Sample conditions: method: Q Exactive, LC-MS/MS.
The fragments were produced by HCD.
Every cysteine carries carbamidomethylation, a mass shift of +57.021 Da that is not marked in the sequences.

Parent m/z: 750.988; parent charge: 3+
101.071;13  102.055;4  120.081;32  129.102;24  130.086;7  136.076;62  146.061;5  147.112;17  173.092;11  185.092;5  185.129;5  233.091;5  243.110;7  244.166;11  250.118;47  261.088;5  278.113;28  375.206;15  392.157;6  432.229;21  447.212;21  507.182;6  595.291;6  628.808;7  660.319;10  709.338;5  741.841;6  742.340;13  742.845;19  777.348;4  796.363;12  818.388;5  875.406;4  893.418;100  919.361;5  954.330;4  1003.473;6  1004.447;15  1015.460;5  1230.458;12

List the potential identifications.
NYNDFGNYNQQPSNYGPMK
How sure: very high, 99%

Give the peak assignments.
* 893.418 = y8
* 136.076 = Y immonium
* 250.118 = a2
* 120.081 = F immonium
* 278.113 = b2
* 129.102 = y1-H2O
* 432.229 = y4
* 447.212 = y8^2
* 147.112 = y1
* 375.206 = y3
* 1004.447 = y9-NH3
* 101.071 = Q immonium
* 796.363 = y7
* 243.110 = internal NQ
* 130.086 = y1-NH3
* 507.182 = b4
* 595.291 = y5
* 392.157 = b3
* 1003.473 = y9-H2O
* 261.088 = b2-NH3
* 709.338 = y6
* 185.092 = internal PS
* 875.406 = y8-H2O

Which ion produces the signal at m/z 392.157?
For m/z 392.157, the assignment is b3: the first 3 residues (NYN), charge 1+.

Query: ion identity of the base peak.
m/z 893.418 is identified as y8, representing the last 8 residues (PSNYGPMK), charge 1+.